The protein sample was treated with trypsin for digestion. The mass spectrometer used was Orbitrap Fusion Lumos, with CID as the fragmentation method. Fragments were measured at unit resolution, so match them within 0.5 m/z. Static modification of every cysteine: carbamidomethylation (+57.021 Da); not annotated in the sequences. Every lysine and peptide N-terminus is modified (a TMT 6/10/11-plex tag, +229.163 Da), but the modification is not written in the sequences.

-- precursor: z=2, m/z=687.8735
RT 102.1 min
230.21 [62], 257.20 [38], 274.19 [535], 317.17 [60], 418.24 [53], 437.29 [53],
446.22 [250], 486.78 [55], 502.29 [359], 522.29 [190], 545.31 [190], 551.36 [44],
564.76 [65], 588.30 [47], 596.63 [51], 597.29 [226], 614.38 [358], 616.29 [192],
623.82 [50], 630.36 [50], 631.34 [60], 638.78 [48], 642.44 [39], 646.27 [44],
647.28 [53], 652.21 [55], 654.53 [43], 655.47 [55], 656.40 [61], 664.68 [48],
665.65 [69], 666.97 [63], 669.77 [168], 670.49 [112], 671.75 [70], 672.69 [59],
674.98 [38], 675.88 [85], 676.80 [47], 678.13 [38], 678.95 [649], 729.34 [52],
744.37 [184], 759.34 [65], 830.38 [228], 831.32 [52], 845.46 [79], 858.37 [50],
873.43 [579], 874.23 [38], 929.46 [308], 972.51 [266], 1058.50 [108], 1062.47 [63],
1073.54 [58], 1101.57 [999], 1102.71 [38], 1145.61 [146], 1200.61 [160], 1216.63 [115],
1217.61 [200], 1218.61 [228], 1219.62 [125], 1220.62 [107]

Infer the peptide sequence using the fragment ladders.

Precursor (2+) at m/z 687.8735: neutral mass 1373.732 Da.

y ions: C-terminus first, starting mass water plus a proton (19.018):
y2 274.19: +255.17 = perhaps R + V (order unknown)
y4 502.29: +228.10 = perhaps D + L/I, or E + V, or M + P, or N + N (order unknown)
y5 631.34: +129.05 = E
y6 759.34: +128.00 = Q
y7 830.38: +71.04 = A
y8 929.46: +99.08 = V
y9 1058.50: +129.04 = E
Subtracting the last y ion from MH+: 316.24 = S with the terminal +229.16

b series read N-terminus first; origin at a proton (1.007):
b1 317.17: +316.16 = S with the terminal +229.16
b2 446.22: +129.05 = E
b3 545.31: +99.09 = V
b4 616.29: +70.98 = A
b5 744.37: +128.08 = Q
b6 873.43: +129.06 = E
b7 972.51: +99.08 = V
b8 1101.57: +129.06 = E
b9 1200.61: +99.04 = V
From the final b ion to the full peptide (MH+, water subtracted): 156.12 = R

Spectrum assigned to SEVAQEVEVR (calc. 1373.735 Da).

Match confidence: 99%
Marked peaks:
257.20	y2-NH3+
274.19	y2+
317.17	b1+
418.24	a2+
446.22	b2+
502.29	y4+
545.31	b3+
588.30	a4+
616.29	b4+
631.34	y5+
678.95	precursor-H2O++
744.37	b5+
759.34	y6+
830.38	y7+
831.32	y7+ M+1
845.46	a6+
873.43	b6+
874.23	b6+ M+1
929.46	y8+
972.51	b7+
1058.50	y9+
1073.54	a8+
1101.57	b8+
1102.71	b8+ M+1
1200.61	b9+